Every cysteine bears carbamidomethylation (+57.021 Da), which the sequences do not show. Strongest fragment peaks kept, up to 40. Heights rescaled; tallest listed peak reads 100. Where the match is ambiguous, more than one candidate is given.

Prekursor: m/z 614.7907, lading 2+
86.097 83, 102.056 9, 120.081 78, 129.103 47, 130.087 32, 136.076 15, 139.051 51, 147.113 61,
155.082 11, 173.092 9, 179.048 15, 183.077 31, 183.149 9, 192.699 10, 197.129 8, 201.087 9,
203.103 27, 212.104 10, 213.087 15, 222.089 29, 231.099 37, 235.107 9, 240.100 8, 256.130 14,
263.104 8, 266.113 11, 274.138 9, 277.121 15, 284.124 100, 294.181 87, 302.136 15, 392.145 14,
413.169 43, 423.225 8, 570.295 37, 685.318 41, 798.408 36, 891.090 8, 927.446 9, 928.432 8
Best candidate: (fo)-TATEIDFEFK
Confidence: 0.90
Close rivals: none found
PTMs: formylation on the N-terminus
Elemental formula: C56H81N11O20
Calculated monoisotopic mass: 1227.5659 Da
Precursor error: +0.7 ppm
Matched intensity: 81%
Bond coverage: 8 of 9
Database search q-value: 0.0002
Order not shown by the fragments: T1-A2
Fragment ions: 147.113 [y1] | 294.181 [y2] | 423.225 [y3] | 570.295 [y4] | 685.318 [y5] | 798.408 [y6] | 927.446 [y7] | 201.087 [b2] | 302.136 [b3] | 129.103 [y1-18] | 130.087 [y1-17] | 183.077 [b2-18] | 284.124 [b3-18] | 413.169 [b4-18] | 102.056 [a1] | 173.092 [a2] | 274.138 [a3] | 203.103 [internal TE-28] | 213.087 [internal TE-18] | 231.099 [internal TE] | 235.107 [internal DF-28] | 263.104 [internal DF] | 277.121 [internal FE] | 392.145 [internal DFE] | 86.097 [immonium L/I] | 120.081 [immonium F]

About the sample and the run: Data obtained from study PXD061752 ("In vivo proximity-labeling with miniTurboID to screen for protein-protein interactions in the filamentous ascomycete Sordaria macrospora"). Organism: Sordaria macrospora. Sample conditions: material: mycelium, biotin affinity-enriched proteins; medium: Biomalt maize medium. The proteins had been digested by trypsin. Mass spectrometer used: Q Exactive HF. Where isotope peaks gave a fragment's charge, it was converted to its singly charged m/z.